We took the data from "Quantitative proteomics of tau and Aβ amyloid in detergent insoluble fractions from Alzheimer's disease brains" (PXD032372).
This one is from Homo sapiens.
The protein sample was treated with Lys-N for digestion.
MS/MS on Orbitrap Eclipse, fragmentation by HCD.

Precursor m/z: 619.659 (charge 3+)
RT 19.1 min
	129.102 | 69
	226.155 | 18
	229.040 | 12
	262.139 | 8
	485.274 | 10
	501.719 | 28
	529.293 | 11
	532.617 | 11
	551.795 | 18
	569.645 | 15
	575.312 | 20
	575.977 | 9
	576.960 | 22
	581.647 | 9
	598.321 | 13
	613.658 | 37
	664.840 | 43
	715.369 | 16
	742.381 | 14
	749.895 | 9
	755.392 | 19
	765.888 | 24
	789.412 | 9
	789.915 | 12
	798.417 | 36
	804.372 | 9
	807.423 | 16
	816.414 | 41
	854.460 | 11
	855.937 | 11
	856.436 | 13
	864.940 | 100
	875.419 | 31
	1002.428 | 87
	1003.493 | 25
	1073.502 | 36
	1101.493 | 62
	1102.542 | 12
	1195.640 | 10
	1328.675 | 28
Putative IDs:
* KPTTTPEVKAARGEEKD [firm]
Monoisotopic mass: 1855.9640 Da
Cleavages seen: 9 of 16
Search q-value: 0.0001
From protein: Microtubule-associated protein 1B (MAP1B, P46821)
Position in protein: 2301-2317
Observed mass: 1855.955 Da
Residues the ladder does not order: P6-E7, A10-E15, K16-D17
Annotated peaks: [(864.940, "y16++"), (664.840, "y12++"), (816.414, "y15++"), (613.658, "p-H2O+++"), (798.417, "b15++"), (875.419, "y8"), (1328.675, "y12"), (765.888, "y14++"), (576.960, "y16+++"), (755.392, "b7"), (551.795, "y10++"), (226.155, "b2"), (715.369, "y13++"), (856.436, "y16-NH3++"), (789.915, "b15-NH3++"), (855.937, "y16-H2O++"), (854.460, "b8"), (529.293, "b5"), (789.412, "b15-H2O++"), (262.139, "y2")]